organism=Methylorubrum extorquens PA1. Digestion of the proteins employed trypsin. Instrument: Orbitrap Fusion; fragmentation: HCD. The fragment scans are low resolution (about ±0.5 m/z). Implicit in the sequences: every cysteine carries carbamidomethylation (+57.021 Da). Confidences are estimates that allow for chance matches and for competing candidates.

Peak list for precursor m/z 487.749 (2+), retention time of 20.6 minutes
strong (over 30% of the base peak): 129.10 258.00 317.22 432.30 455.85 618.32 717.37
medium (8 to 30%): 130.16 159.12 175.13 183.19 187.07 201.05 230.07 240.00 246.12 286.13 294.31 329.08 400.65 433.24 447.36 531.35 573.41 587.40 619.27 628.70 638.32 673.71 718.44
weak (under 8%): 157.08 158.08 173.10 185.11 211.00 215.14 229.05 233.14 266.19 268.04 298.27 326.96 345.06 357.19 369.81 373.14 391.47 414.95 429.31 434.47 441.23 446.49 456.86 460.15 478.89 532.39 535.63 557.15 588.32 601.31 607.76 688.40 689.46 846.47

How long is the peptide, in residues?
A total of 10 residues.

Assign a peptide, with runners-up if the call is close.
AGEVSVDAAR
Est. probability: 0.99

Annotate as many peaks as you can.
y_1 175.13 | y_2 246.12 | y_3 317.22 | y_4 432.30 | y_5 531.35 | y_5 2+ 266.19 | y_6 618.32 | y_7 717.37 | y_8 846.47 | b_2 129.10 | b_3 258.00 | b_4 357.19 | y_1-H2O 157.08 | y_2-NH3 229.05 | y_6-NH3 601.31 | a_3 230.07 | p-H2O 2+ 478.89 | y_4 iso1 433.24 | y_5 iso1 532.39 | y_6 iso1 619.27 | y_7 iso1 718.44

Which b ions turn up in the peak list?
b2, b3 and b4.

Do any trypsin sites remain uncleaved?
Missed cleavages: none.

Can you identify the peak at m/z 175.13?
m/z 175.13 is y_1: the last residue (R), charge 1+.